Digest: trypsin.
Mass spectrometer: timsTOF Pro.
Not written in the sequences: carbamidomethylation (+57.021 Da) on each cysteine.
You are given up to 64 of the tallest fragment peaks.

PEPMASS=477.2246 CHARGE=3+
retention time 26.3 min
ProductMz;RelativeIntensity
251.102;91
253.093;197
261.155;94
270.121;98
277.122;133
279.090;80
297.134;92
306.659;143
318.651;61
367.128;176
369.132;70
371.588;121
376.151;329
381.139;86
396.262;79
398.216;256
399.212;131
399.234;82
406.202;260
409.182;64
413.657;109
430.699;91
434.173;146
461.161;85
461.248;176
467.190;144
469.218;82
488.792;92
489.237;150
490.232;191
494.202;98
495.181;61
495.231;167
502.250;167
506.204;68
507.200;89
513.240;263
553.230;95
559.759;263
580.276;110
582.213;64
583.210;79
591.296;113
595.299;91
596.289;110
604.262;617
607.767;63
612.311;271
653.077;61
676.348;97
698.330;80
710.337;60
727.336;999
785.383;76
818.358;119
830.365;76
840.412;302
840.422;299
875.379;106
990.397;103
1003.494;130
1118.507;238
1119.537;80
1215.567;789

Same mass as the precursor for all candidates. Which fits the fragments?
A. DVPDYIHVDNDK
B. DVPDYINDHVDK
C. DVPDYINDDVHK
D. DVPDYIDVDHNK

D; DVPDYIDVDHNK.

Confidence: high, 99%
Peak annotations: 261.155 y2, 398.216 y3, 513.240 y4, 612.311 y5, 306.659 y5^2+, 727.336 y6, 840.422 y7, 1003.494 y8, 502.250 y8^2+, 1118.507 y9, 559.759 y9^2+, 1215.567 y10, 818.358 b7, 495.231 y4-H2O, 253.093 internal-DH, 376.151 internal-PDY, 467.190 internal-DVDH, 489.237 internal-PDYI, 604.262 internal-PDYID